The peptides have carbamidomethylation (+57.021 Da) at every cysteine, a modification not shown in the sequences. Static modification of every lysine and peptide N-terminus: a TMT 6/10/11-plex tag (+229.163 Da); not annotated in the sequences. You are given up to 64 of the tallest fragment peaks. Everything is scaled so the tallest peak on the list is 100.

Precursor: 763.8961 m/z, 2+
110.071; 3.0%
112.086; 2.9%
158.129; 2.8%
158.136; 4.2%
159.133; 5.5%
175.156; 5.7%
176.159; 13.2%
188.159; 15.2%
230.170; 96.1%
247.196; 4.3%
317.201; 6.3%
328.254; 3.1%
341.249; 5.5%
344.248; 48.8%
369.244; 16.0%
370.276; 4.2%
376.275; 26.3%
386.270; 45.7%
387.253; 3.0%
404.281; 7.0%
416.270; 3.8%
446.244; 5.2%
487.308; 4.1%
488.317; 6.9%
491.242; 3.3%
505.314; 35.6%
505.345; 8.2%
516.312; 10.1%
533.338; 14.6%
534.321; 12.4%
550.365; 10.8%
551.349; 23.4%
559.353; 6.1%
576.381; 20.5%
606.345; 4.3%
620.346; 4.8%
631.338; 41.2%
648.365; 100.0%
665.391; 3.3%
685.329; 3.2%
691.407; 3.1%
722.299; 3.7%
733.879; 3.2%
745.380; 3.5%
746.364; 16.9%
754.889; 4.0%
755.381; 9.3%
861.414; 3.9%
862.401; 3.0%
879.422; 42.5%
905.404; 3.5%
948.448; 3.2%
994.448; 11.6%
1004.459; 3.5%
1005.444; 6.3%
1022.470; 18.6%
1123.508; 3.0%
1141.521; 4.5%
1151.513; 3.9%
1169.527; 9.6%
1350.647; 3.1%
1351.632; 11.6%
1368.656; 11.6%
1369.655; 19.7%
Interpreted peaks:
mz,ion
112.086,imm R-NH3
230.170,intact tag
376.275,y1
386.270,b1
487.308,y2-H2O
505.314,y2
505.345,a2
516.312,b2-NH3
533.338,b2
620.346,y3
631.338,b3-NH3
648.365,b3
745.380,b4-H2O
746.364,b4-NH3
754.889,parent-H2O²⁺
755.381,parent-NH3²⁺
861.414,y6-H2O
862.401,y6-NH3
879.422,y6
994.448,y7
1004.459,b7-H2O
1005.444,b7-NH3
1022.470,b7
1123.508,y8-H2O
1141.521,y8
1151.513,b8
ID: RFN[Deamidated]DGSDEK
Posterior probability: 0.99
Not ruled out: none
Modified residues: deamidation on N3
Error: -0.1 ppm
Explained intensity: 62%
Cleavages seen: 6 of 8
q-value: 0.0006
Source protein: ATP synthase F(1) complex subunit alpha, mitochondrial (ATP5F1A, P25705)
Location: 231-239
Precursor neutral mass: 1525.778 Da

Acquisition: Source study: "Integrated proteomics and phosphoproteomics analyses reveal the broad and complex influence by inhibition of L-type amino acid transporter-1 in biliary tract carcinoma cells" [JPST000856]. This one is from Homo sapiens. Recorded for this sample: strain: KKU-100; material: biliary tract cancer cells; extract: whole proteome. Proteolytic enzyme: trypsin. The spectra were recorded on Q Exactive.